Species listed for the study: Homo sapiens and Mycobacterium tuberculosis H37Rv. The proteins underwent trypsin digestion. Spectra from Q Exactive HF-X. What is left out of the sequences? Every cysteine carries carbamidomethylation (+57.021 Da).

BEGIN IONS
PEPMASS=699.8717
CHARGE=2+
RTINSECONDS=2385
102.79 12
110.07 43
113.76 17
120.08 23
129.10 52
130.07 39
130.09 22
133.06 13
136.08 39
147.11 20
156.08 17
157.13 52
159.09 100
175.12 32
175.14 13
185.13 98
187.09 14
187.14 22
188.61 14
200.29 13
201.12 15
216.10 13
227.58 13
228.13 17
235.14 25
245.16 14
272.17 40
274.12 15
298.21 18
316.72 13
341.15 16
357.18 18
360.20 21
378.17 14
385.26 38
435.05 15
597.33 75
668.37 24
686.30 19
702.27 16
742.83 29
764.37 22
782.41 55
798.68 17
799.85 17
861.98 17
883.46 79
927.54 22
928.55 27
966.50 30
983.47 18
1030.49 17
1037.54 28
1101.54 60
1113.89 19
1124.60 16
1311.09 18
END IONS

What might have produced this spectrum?
ALIAM[Oxidation]TNAPDIPR - 99%

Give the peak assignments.
185.13 [b2], 883.46 [y8], 597.33 [y5], 1101.54 [y10], 782.41 [y7], 157.13 [a2], 272.17 [y2], 385.26 [y3], 175.12 [y1], 966.50 [y9-CH4SO], 1037.54 [y10-CH4SO], 668.37 [y6], 298.21 [b3], 1030.49 [y9]

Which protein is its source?
Malate dehydrogenase (mdh, P9WK13, Mycobacterium tuberculosis), residues 138 to 150.

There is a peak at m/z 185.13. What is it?
The signal at m/z 185.13 corresponds to b2, namely the first 2 residues (AL), charge 1+.